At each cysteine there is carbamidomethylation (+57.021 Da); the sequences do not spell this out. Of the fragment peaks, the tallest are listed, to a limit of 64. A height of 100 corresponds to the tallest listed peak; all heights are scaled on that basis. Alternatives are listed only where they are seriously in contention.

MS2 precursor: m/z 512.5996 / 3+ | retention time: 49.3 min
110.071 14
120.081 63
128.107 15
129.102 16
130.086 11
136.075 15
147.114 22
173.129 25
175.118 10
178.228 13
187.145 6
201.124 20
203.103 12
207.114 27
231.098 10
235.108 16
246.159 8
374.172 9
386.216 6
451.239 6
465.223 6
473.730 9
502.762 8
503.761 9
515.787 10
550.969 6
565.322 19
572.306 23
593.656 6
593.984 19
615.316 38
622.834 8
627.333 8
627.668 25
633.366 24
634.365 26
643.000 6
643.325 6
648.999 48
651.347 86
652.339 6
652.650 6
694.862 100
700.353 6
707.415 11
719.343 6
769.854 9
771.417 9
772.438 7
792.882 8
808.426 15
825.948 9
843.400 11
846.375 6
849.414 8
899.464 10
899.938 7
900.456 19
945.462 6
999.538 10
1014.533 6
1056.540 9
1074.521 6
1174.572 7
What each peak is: y1 +R (175.118) | y2 +A (246.159) | y9(2+) (515.787) | y10(2+) +V (565.322) | y11(2+) +D (622.834) | y12(2+) +G (651.347) | y13(2+) +S (694.862) | b2 +FS (235.108) | a2 (207.114) | Imm-F (120.081)
Best candidate: FSGDVVLTARDEAR (confidence 99%)
PTMs: none
Chemical formula: C65H106N20O23
Theoretical neutral mass: 1534.7740 Da
Precursor mass error: +2.0 ppm
Share of listed intensity explained: 34%
Bond coverage: 7 of 13
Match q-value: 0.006
Residues the ladder does not order: V6-E12

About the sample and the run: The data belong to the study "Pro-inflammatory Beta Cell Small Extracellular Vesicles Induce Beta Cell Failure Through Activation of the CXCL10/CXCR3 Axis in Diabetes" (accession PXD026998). The sample comes from Mus musculus. Pelleted small EVs lysed in 2% SDS, BCA quantified, trypsin digested overnight; nanoLC-MS/MS on Orbitrap Fusion Lumos in data-dependent mode; MaxQuant/Andromeda search against mouse SwissProt, label-free with match between runs. The sample: strain: MIN6; material: small extracellular vesicles from beta cells; treatment: pro-inflammatory cytokines. Enzymatic digestion was performed using trypsin. The measurements used Orbitrap Fusion Lumos as the mass spectrometer and HCD for fragmentation.